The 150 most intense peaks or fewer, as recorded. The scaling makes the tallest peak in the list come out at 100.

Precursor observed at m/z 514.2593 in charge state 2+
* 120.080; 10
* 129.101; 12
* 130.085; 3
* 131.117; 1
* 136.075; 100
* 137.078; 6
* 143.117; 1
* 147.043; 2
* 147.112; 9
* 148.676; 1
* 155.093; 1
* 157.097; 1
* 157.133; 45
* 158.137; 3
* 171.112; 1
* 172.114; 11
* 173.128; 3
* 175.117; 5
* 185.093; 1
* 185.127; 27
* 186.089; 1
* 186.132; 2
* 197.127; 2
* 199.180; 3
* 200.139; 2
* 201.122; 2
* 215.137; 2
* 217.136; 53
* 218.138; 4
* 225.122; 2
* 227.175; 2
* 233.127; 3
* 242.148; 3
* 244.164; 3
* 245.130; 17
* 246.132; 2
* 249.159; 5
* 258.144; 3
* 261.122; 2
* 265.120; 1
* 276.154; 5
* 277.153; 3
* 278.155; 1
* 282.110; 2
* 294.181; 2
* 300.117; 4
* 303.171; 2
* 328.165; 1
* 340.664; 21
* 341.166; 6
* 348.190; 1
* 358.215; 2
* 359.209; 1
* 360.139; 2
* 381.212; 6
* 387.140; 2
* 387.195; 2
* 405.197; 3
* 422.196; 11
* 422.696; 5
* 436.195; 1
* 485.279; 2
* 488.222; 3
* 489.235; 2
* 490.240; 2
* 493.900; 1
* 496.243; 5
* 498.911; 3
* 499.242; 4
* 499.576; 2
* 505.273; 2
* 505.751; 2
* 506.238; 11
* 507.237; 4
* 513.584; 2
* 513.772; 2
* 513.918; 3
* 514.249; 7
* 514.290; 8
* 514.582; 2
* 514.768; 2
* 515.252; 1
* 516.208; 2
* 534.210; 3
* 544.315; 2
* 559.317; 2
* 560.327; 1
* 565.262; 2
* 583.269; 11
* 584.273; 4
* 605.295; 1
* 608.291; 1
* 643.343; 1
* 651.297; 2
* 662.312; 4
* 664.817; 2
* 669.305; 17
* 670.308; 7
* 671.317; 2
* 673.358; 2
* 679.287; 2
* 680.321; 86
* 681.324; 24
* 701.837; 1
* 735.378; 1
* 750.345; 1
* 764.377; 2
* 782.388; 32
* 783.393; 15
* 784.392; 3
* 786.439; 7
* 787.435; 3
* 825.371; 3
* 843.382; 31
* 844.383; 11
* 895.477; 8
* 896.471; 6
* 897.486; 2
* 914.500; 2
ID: ALYPSDSFK (99%)
Modified residues: none
Chemical formula: C48H70N10O15
Monoisotopic mass: 1026.5022 Da
Precursor error: +1.8 ppm
Explained intensity: 56%
Organism: Caenorhabditis elegans
Neutral mass: 1026.504 Da
Order taken from the database: A1-L2, S5-D6
Peak identities:
147.112,y1
294.181,y2
381.212,y3
583.269,y5
680.321,y6
340.664,y6(2+)
843.382,y7
422.196,y7(2+)
185.127,b2
348.190,b3
129.101,y1-H2O
130.085,y1-NH3
277.153,y2-NH3
565.262,y5-H2O
662.312,y6-H2O
825.371,y7-H2O
157.133,a2
233.127,int YP-CO
261.122,int YP
300.117,int PSD
120.080,Imm-F
136.075,Imm-Y
137.078,Imm-Y isotope
158.137,a2 isotope
186.132,b2 isotope
278.155,y2-NH3 isotope
341.166,y6(2+) isotope
422.696,y7(2+) isotope
584.273,y5 isotope
681.324,y6 isotope
844.383,y7 isotope

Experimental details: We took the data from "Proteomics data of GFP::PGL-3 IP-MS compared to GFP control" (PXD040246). Material from Caenorhabditis elegans was analysed. Peptides were generated by digestion with trypsin. Fragment spectra were generated by HCD and measured on Orbitrap Exploris 480.